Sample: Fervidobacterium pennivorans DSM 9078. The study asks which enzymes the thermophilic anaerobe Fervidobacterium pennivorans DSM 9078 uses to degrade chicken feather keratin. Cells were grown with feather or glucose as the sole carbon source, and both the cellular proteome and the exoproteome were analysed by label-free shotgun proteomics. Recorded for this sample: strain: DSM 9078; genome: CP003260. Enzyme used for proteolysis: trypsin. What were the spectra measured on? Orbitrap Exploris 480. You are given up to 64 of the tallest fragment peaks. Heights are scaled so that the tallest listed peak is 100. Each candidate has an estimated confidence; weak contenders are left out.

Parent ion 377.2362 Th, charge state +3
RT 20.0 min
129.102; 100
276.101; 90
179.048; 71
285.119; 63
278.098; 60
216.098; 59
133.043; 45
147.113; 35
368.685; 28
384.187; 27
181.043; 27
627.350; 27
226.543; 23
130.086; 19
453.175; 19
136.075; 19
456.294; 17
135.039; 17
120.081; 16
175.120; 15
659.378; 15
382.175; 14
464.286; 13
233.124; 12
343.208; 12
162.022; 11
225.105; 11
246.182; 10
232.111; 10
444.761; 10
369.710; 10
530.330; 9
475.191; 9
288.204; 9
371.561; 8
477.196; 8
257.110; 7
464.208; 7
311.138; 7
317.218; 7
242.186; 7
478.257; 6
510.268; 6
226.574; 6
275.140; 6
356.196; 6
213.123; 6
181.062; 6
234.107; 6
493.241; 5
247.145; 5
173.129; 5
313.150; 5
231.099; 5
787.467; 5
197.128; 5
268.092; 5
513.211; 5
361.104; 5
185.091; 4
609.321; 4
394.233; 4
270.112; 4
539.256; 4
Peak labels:
175.120,y1
242.186,b2
288.204,y2
371.561,precursor-NH3 3+
394.233,y6 2+
444.761,y7 2+
530.330,y4
659.378,y5
787.467,y6
Candidates:
- KLTKEELIR, probability 0.90
Modified residues: none
Molecular formula: C50H92N14O15
Monoisotopic mass: 1128.6867 Da
Precursor error: +0.1 ppm
Share of listed intensity explained: 7%
Cleavages seen: 6 of 8
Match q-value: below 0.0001
Source protein: Rubrerythrin (Ferpe_0488, H9UAT3)
Position in protein: 16-24
Residues whose order the peaks leave open: K1-L2, E6-L7